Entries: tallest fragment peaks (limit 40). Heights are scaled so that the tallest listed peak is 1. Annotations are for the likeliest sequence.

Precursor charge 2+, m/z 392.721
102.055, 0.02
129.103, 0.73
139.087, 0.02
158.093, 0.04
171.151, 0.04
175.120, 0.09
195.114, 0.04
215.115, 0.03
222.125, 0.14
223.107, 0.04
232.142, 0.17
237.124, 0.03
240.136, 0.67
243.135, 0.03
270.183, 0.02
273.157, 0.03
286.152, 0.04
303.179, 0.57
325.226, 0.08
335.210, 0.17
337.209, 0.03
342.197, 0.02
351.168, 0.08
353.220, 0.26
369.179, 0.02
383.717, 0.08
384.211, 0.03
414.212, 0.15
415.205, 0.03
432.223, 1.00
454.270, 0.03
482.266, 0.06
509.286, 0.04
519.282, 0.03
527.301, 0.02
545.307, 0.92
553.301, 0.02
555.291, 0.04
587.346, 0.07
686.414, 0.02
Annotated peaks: 175.120 -> y1+ +R; 232.142 -> y2+ +G; 303.179 -> y3+ +A; 432.223 -> y4+ +E; 545.307 -> y5+ +I; 273.157 -> y5++; 337.209 -> y6++ +K; 240.136 -> b2+ +[Gln->pyro-Glu]-QK; 353.220 -> b3+ +I; 482.266 -> b4+ +E; 553.301 -> b5+ +A; 158.093 -> y1-NH3+; 215.115 -> y2-NH3+; 286.152 -> y3-NH3+; 414.212 -> y4-H2O+; 527.301 -> y5-H2O+; 222.125 -> b2-H2O+; 223.107 -> b2-NH3+; 335.210 -> b3-H2O+; 325.226 -> a3+; 454.270 -> a4+; 383.717 -> precursor-H2O++; 384.211 -> precursor-NH3++; 243.135 -> internal-IE; 102.055 -> imm E
Hits:
- [Gln->pyro-Glu]-QKIEAGR - very high, 99%
PTMs: cyclisation to pyroglutamate on the N-terminus
Chemical formula: C33H57N11O11
Theoretical neutral mass: 783.4239 Da
Intensity explained: 79%
Cleavages seen: 6 of 6
From protein: Uncharacterized protein (C3Y92_01315, A0A4P6HLI5)
Protein positions: 13-19
Measured neutral mass: 783.427 Da
Residues the ladder does not order: none

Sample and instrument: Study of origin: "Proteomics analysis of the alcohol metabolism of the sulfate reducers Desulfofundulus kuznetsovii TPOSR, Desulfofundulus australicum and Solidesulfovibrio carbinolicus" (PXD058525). The sample: material: cells; genotype: wild type; treatment: electron donor: ethanol; dose: 20 mM; medium: sulfate basal medium with cobalt and vitamin B12; time: mid-exponential phase. Peptides were generated by digestion with trypsin. Note that the data were acquired on Orbitrap Exploris 480 with HCD fragmentation.